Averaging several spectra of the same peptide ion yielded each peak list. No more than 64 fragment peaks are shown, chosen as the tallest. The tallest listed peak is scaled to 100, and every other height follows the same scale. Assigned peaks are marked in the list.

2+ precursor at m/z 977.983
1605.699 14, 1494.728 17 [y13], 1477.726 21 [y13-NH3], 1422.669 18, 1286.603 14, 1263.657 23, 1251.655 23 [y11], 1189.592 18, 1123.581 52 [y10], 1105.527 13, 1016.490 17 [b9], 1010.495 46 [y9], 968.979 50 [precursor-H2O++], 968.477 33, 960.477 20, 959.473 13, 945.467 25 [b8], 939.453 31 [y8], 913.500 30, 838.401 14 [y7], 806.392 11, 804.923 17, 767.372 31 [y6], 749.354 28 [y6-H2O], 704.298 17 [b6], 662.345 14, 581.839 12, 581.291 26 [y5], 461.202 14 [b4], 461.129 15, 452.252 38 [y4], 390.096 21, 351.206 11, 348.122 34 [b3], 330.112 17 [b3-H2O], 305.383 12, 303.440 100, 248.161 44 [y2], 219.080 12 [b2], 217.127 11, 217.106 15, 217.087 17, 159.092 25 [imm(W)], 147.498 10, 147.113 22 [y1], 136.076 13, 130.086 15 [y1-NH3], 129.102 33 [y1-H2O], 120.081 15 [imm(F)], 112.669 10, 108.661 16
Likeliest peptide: MSELNEKLATAWEGFTK
Assignment confidence: firm
Other candidates: nothing close
Modifications: none
Calculated mass: 1953.9506 Da
Cleavages seen: 13 of 16

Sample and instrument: The sample comes from Escherichia coli. Precursor fragmentation: HCD.